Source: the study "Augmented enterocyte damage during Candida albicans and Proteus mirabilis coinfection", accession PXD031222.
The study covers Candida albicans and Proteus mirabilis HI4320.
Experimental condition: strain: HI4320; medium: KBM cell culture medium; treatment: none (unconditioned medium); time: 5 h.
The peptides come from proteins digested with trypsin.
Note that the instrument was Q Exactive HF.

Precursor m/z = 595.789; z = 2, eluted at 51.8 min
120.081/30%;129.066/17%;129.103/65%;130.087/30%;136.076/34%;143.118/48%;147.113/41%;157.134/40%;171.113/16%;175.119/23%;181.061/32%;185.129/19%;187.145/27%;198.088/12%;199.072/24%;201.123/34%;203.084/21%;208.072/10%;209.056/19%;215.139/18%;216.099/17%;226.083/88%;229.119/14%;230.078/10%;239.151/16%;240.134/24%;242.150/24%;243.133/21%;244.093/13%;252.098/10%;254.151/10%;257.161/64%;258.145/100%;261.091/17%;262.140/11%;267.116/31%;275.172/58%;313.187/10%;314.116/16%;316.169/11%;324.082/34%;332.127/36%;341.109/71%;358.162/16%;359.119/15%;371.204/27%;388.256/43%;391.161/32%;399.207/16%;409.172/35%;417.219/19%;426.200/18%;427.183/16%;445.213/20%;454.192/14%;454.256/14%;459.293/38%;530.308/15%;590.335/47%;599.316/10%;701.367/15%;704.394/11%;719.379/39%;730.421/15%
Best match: ENDLEMAIQK
Certainty: 99%
Mods: none; Theoretical neutral mass: 1189.5649 Da; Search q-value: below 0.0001; From protein: Glutamate-pyruvate aminotransferase AlaA (PMI1765, B4EZD3); Protein positions: 385-394; Taxon: Proteus mirabilis; Neutral mass: 1189.563 Da
What each peak is: {"147.113": "y1 +K", "275.172": "y2 +Q", "388.256": "y3 +I", "459.293": "y4 +A", "590.335": "y5 +M", "719.379": "y6 +E", "244.093": "b2 +EN", "359.119": "b3 +D", "129.103": "y1-H2O", "130.087": "y1-NH3", "257.161": "y2-H2O", "258.145": "y2-NH3", "701.367": "y6-H2O", "226.083": "b2-H2O", "341.109": "b3-H2O", "454.192": "b4-H2O", "216.099": "a2", "313.187": "int AIQ", "314.116": "int EMA-H2O", "316.169": "int MAI", "332.127": "int EMA", "358.162": "int DLE", "445.213": "int LEMA"}